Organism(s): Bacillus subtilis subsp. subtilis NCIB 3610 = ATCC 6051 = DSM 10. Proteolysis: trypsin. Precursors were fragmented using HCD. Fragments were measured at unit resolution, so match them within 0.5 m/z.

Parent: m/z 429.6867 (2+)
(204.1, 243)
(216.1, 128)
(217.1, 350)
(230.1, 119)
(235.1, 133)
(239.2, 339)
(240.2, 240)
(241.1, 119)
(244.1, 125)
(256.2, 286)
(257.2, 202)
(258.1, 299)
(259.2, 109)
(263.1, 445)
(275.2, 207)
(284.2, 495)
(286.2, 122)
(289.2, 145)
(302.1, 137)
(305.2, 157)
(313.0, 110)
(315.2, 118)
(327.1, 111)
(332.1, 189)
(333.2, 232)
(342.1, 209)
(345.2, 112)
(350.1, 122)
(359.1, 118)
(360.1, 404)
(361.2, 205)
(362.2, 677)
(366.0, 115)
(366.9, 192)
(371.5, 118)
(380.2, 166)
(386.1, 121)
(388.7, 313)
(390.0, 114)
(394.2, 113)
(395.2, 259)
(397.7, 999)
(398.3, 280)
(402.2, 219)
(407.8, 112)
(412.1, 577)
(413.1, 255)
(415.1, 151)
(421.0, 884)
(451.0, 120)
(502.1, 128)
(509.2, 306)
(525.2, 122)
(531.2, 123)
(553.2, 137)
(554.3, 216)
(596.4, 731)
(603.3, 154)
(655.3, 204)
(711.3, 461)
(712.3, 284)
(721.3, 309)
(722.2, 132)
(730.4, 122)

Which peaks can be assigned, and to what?
275.2 [y2 +QK], 362.2 [y3 +S], 509.2 [y4 +F], 596.4 [y5 +S], 711.3 [y6 +D], 263.1 [b2 +M[Oxidation]D], 350.1 [b3 +S], 332.1 [b3-H2O], 235.1 [a2], 421.0 [parent-H2O 2+]

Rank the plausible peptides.
- M[Oxidation]DSFSQK (99%)

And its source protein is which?
Aminopeptidase AmpS (ampS, P39762), residues 1 to 7.

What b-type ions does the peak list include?
b2 and b3.

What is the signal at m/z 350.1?
That peak, m/z 350.1, is b3: the first 3 residues (MDS), charge 1+.

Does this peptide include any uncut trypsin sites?
Zero.